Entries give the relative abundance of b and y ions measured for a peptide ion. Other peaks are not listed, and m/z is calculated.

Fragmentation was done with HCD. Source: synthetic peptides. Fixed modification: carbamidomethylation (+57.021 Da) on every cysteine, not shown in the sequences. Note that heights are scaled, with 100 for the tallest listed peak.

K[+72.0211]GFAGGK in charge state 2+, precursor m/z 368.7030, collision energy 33
- 590.293 20 [b6]
- 533.272 5 [b5]
- 332.193 5 [y4]
- 261.156 17 [y3]
- 258.145 13 [b2]
- 240.134 9 [y5^2]
- 204.134 23 [y2]
- 147.113 100 [y1]

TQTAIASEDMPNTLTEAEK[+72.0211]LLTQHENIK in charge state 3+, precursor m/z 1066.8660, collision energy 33
- 1725.902 31 [y14]
- 1495.812 38 [y12]
- 1424.774 34 [y11]
- 1342.658 15 [y23^2]
- 1141.589 23 [y19^2]
- 1095.616 29 [y9]
- 1076.068 48 [y18^2]
- 982.532 29 [y8]
- 869.448 43 [y7]
- 768.400 16 [y6]
- 748.409 32 [y12^2]
- 712.891 64 [y11^2]
- 640.341 42 [y5]
- 515.282 21 [b5]
- 503.282 17 [y4]
- 402.198 44 [b4]
- 374.240 20 [y3]
- 331.161 45 [b3]
- 230.114 100 [b2]
- 147.113 36 [y1]

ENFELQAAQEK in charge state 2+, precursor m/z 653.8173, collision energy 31
- 1177.585 1 [y10]
- 1160.522 1 [b10]
- 1063.542 31 [y9]
- 1031.479 1 [b9]
- 916.473 46 [y8]
- 832.384 2 [b7]
- 787.431 100 [y7]
- 674.347 63 [y6]
- 546.288 72 [y5]
- 520.204 9 [b4]
- 475.251 42 [y4]
- 404.214 20 [y3]
- 394.219 3 [y7^2]
- 391.161 21 [b3]
- 337.677 1 [y6^2]
- 276.155 24 [y2]
- 244.093 84 [b2]
- 147.113 30 [y1]

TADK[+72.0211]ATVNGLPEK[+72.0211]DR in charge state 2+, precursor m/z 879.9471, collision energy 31
- 1586.802 2 [y13]
- 1271.659 21 [y11]
- 1200.622 27 [y10]
- 1099.574 25 [y9]
- 1000.506 77 [y8]
- 930.453 2 [b9]
- 886.463 48 [y7]
- 829.441 11 [y6]
- 736.391 1 [y12^2]
- 716.357 100 [y5]
- 660.320 6 [b6]
- 635.320 2 [b12^2]
- 559.272 23 [b5]
- 522.272 1 [b10^2]
- 490.262 16 [y3]
- 488.235 24 [b4]
- 290.146 7 [y2]
- 288.119 8 [b3]
- 175.119 84 [y1]
- 173.092 18 [b2]

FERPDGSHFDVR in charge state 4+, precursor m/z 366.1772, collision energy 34
- 932.422 2 [y8]
- 817.395 2 [y7]
- 789.353 1 [b7]
- 702.321 3 [b6]
- 673.342 4 [y5]
- 645.299 1 [b5]
- 537.244 1 [b9^2]
- 536.283 26 [y4]
- 515.241 2 [y9^2]
- 466.715 2 [y8^2]
- 463.709 1 [b8^2]
- 438.878 3 [y11^3]
- 433.219 1 [b3]
- 409.201 1 [y7^2]
- 395.863 2 [y10^3]
- 389.214 16 [y3]
- 380.690 1 [y6^2]
- 343.830 1 [y9^3]
- 337.174 8 [y5^2]
- 277.118 1 [b2]
- 274.187 100 [y2]
- 225.119 5 [y5^3]
- 217.113 1 [b3^2]
- 195.111 1 [y3^2]
- 175.119 49 [y1]

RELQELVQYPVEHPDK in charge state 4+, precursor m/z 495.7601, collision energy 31
- 1211.605 1 [y10]
- 1112.537 1 [y9]
- 996.547 2 [b8]
- 984.479 17 [y8]
- 868.489 4 [b7]
- 821.415 75 [y7]
- 811.420 1 [b13^2]
- 791.399 3 [y13^2]
- 769.420 40 [b6]
- 727.370 2 [y12^2]
- 724.362 12 [y6]
- 662.848 1 [y11^2]
- 656.336 100 [b5]
- 628.835 1 [b10^2]
- 625.294 9 [y5]
- 606.306 8 [y10^2]
- 580.309 1 [b9^2]
- 556.772 3 [y9^2]
- 541.283 1 [b13^3]
- 527.294 32 [b4]
- 492.743 16 [y8^2]
- 485.249 1 [y12^3]
- 434.748 1 [b7^2]
- 411.211 54 [y7^2]
- 404.540 1 [y10^3]
- 399.235 34 [b3]
- 385.214 3 [b6^2]
- 371.517 1 [y9^3]
- 362.685 3 [y6^2]
- 359.193 31 [y3]
- 328.831 2 [y8^3]
- 328.672 7 [b5^2]
- 313.151 2 [y5^2]
- 286.151 13 [b2]
- 274.477 1 [y7^3]
- 262.140 4 [y2]
- 248.629 1 [y4^2]
- 180.100 1 [y3^2]
- 166.089 2 [y4^3]
- 147.113 19 [y1]

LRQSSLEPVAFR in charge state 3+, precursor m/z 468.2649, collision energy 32
- 831.472 1 [y7]
- 814.442 39 [b7]
- 718.388 9 [y6]
- 685.399 39 [b6]
- 589.346 100 [y5]
- 572.315 33 [b5]
- 567.301 1 [y10^2]
- 492.293 20 [y4]
- 485.283 4 [b4]
- 456.251 3 [b8^2]
- 416.240 1 [y7^2]
- 407.725 2 [b7^2]
- 398.251 3 [b3]
- 393.224 41 [y3]
- 343.203 1 [b6^2]
- 322.187 9 [y2]
- 295.176 48 [y5^2]
- 286.661 2 [b5^2]
- 270.192 4 [b2]
- 246.650 1 [y4^2]
- 175.119 28 [y1]

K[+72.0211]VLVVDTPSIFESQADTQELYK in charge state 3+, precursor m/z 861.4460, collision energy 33
- 1458.675 39 [y12]
- 1311.606 33 [y11]
- 1182.564 83 [y10]
- 1124.656 18 [b10]
- 1095.532 31 [y9]
- 1011.572 25 [b9]
- 967.473 93 [y8]
- 896.436 67 [y7]
- 878.425 30 [y15^2]
- 827.487 57 [b7]
- 781.409 57 [y6]
- 726.440 29 [b6]
- 680.361 13 [y5]
- 611.413 43 [b5]
- 552.303 37 [y4]
- 512.344 83 [b4]
- 423.260 32 [y3]
- 413.276 100 [b3]
- 310.176 47 [y2]
- 300.192 91 [b2]
- 147.113 74 [y1]

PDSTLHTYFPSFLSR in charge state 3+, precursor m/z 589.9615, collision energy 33
- 1254.627 7 [y10]
- 1117.568 30 [y9]
- 1062.489 4 [b9]
- 1016.520 30 [y8]
- 915.421 7 [b8]
- 853.457 37 [y7]
- 835.912 6 [y14^2]
- 778.399 4 [y13^2]
- 752.357 6 [b7]
- 706.388 100 [y6]
- 684.359 1 [y11^2]
- 651.310 7 [b6]
- 627.817 8 [y10^2]
- 609.336 30 [y5]
- 531.748 2 [b9^2]
- 522.303 13 [y4]
- 514.251 5 [b5]
- 458.214 5 [b8^2]
- 427.232 2 [y7^2]
- 401.167 4 [b4]
- 376.682 25 [b7^2]
- 375.235 6 [y3]
- 353.698 18 [y6^2]
- 326.158 19 [b6^2]
- 300.119 4 [b3]
- 262.151 3 [y2]
- 213.087 14 [b2]
- 175.119 14 [y1]

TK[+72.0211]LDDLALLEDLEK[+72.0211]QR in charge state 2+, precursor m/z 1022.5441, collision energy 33
- 1742.917 37 [y14]
- 1629.833 43 [y13]
- 1514.806 19 [y12]
- 1399.779 25 [y11]
- 1299.668 4 [b11]
- 1286.695 93 [y10]
- 1215.658 100 [y9]
- 1102.574 99 [y8]
- 989.490 71 [y7]
- 942.514 5 [b8]
- 860.447 37 [y6]
- 829.430 10 [b7]
- 758.393 5 [b6]
- 745.420 44 [y5]
- 645.309 17 [b5]
- 632.336 15 [y4]
- 530.282 10 [b4]
- 503.294 21 [y3]
- 415.255 25 [b3]
- 303.178 12 [y2]
- 302.171 73 [b2]
- 175.119 18 [y1]

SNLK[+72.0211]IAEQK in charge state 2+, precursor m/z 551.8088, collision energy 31
- 1015.578 2 [y8]
- 901.535 27 [y7]
- 788.451 68 [y6]
- 699.404 7 [b6]
- 628.366 8 [b5]
- 588.335 72 [y5]
- 515.282 9 [b4]
- 475.251 59 [y4]
- 451.271 14 [y7^2]
- 404.214 21 [y3]
- 394.729 4 [y6^2]
- 315.166 43 [b3]
- 275.171 22 [y2]
- 258.145 30 [b4^2]
- 202.082 100 [b2]
- 147.113 32 [y1]

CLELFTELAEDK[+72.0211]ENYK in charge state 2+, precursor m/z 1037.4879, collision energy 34
- 1800.854 14 [y14]
- 1671.811 15 [y13]
- 1558.727 60 [y12]
- 1411.659 100 [y11]
- 1310.611 37 [y10]
- 1181.568 64 [y9]
- 1068.484 98 [y8]
- 997.447 62 [y7]
- 868.405 47 [y6]
- 753.378 82 [y5]
- 553.262 40 [y4]
- 424.219 44 [y3]
- 310.176 14 [y2]
- 147.113 35 [y1]

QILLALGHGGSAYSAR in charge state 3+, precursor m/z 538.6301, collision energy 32
- 962.444 2 [y10]
- 905.422 2 [y9]
- 768.363 23 [y8]
- 743.412 1 [y15^2]
- 711.342 6 [y7]
- 686.870 13 [y14^2]
- 630.328 3 [y13^2]
- 573.786 12 [y12^2]
- 567.289 3 [y5]
- 538.268 100 [y11^2]
- 524.301 1 [b11^2]
- 496.251 4 [y4]
- 481.726 14 [y10^2]
- 453.215 9 [y9^2]
- 355.234 4 [b3]
- 242.150 6 [b2]
- 175.119 16 [y1]